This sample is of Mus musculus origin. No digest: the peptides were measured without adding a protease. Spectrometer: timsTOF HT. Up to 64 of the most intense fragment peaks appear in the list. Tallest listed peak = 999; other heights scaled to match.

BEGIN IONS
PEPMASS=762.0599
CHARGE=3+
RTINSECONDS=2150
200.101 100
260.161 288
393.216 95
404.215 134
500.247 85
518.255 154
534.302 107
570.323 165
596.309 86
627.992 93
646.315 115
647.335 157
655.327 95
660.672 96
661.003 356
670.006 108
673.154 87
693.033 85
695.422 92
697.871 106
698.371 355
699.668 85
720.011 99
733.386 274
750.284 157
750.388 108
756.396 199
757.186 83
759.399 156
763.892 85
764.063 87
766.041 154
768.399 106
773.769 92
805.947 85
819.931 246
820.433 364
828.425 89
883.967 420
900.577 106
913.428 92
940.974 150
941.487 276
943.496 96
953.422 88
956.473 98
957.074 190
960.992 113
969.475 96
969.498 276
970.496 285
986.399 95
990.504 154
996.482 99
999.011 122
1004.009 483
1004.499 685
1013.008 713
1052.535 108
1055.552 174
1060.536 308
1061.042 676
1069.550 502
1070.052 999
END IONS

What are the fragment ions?
y2 +LQ at 260.161; y4 +GS at 404.215; y5 +N at 518.255; y6 +Q at 646.315; y7 +L at 759.399; b2 +AQ at 200.101; b5 +EKL at 570.323; b6 +Y at 733.386; b11++ at 697.871; b13++ +ML at 819.931; b14++ +Q at 883.967; b15++ +N at 940.974; b16++ +G at 969.498; b17++ +S at 1013.008; b18++ +L at 1069.550; y5-H2O at 500.247; b16-NH3++ at 960.992; b17-H2O++ at 1004.009; b17-NH3++ at 1004.499; b18-H2O++ at 1060.536; b18-NH3++ at 1061.042; b13++ iso1 at 820.433; b18++ iso1 at 1070.052

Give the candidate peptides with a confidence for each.
AQEKLYKEYLQMLQNGSLQ
Probability correct: 99%

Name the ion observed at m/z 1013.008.
What appears at m/z 1013.008 is b17++, namely the first 17 residues (AQEKLYKEYLQMLQNGS), charge 2+.